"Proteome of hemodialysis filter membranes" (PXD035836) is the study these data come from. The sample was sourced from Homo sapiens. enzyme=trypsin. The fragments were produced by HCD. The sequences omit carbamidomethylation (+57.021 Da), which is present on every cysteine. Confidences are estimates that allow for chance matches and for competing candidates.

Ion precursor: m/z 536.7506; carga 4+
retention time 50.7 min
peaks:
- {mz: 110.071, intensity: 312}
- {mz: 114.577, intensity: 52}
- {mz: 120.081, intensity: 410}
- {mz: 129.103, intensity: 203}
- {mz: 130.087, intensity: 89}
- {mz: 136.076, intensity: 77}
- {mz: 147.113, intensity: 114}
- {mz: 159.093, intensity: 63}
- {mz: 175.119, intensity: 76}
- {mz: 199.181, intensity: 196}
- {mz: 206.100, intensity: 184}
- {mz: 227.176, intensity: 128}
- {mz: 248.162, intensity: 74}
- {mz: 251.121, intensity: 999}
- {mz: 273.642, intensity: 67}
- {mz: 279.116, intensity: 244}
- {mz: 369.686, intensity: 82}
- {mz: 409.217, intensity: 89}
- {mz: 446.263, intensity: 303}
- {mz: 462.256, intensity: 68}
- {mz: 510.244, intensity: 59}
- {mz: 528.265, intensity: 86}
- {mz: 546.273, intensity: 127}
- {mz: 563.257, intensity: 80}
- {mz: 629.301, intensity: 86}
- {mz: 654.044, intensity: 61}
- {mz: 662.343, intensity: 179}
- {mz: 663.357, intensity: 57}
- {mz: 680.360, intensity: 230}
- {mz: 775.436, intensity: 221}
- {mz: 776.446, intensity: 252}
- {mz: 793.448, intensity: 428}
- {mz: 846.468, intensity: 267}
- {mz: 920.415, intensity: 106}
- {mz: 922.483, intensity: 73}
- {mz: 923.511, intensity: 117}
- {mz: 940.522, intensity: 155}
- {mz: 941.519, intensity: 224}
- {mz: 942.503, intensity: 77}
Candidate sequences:
#1 DRQQTHMLDVMQDHFSR, probability 90%
Taxon: Homo sapiens | Neutral mass: 2142.973 Da | Stretches of unproven order: D1-T5, H6-D9, M11-D13, F15-S16
Labelled peaks: 110.071 -> imm. H, 120.081 -> imm. F, 175.119 -> y1, 273.642 -> y4 2+, 409.217 -> y3, 510.244 -> y8 2+, 528.265 -> y4-H2O, 546.273 -> y4, 563.257 -> b9 2+, 629.301 -> b5, 920.415 -> y7